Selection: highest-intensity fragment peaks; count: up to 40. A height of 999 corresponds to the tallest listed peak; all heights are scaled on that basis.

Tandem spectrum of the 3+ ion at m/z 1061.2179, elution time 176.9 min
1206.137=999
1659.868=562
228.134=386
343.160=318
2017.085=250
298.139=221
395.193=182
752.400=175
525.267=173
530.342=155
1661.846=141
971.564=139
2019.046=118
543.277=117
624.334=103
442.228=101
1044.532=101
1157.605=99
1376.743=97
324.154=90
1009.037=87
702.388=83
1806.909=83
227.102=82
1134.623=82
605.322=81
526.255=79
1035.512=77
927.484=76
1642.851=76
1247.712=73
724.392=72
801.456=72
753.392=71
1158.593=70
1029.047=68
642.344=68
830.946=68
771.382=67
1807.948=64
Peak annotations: 1206.137 -> y22++, 1659.868 -> y15+, 228.134 -> b2+, 343.160 -> b3+, 2017.085 -> y18+, 298.139 -> int. PEA, 395.193 -> int. PPEA, 525.267 -> b5-H2O+, 530.342 -> y4+, 971.564 -> y9+, 543.277 -> b5+, 624.334 -> b6-H2O+, 442.228 -> b4+, 1157.605 -> y21++, 1376.743 -> y12+, 324.154 -> int. EPP, 1009.037 -> y18++, 702.388 -> y6+, 227.102 -> int. EP, 1134.623 -> y10+, 526.255 -> b5-NH3+, 1642.851 -> y15-NH3+, 1247.712 -> y11+, 801.456 -> y7+, 642.344 -> b6+, 771.382 -> b7+
First choice: NLDVTVEPPEAPLFPADELYGIVGDNLKR (confidence 0.99)
Formula: C144H225N35O46
Cleavages seen: 16 of 28
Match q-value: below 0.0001
Protein match: Methylcrotonoyl-CoA carboxylase beta chain, mitochondrial (mccc2, Q6NWI5)
Location: 302-330
Organism: Danio rerio
Residues whose order the peaks leave open: N1-L2, P9-A11, P12-F14, P15-D17, G21-I22, G24-D25, N26-R29

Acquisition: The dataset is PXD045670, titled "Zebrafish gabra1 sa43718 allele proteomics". Origin (species): Danio rerio. The sample: material: whole brain homogenate. The protease used was trypsin. The instrument was Q Exactive.